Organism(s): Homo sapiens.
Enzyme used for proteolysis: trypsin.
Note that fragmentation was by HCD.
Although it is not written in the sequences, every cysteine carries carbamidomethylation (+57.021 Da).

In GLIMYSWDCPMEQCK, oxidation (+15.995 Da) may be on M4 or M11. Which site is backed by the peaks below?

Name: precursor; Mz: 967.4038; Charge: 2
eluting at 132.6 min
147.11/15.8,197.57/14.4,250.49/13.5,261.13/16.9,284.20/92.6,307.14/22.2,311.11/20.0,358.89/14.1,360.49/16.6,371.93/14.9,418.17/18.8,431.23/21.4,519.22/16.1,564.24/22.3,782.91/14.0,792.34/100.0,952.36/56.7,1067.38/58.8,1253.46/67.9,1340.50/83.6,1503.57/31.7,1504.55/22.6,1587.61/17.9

A fit to y6 at 792.34, y9 at 1253.46 and y10 at 1340.50 is obtained with M4 and not with M11. The answer is M4, corresponding to GLIM[+15.9949]YSWDCPMEQCK.

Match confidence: 0.99
Fragment matches: 147.11 y1; 284.20 b3; 307.14 y2; 311.11 internal-M[+15.9949]Y; 418.17 y3-NH3; 431.23 b4; 564.24 y4; 792.34 y6; 952.36 y7; 1067.38 y8; 1253.46 y9; 1340.50 y10; 1503.57 y11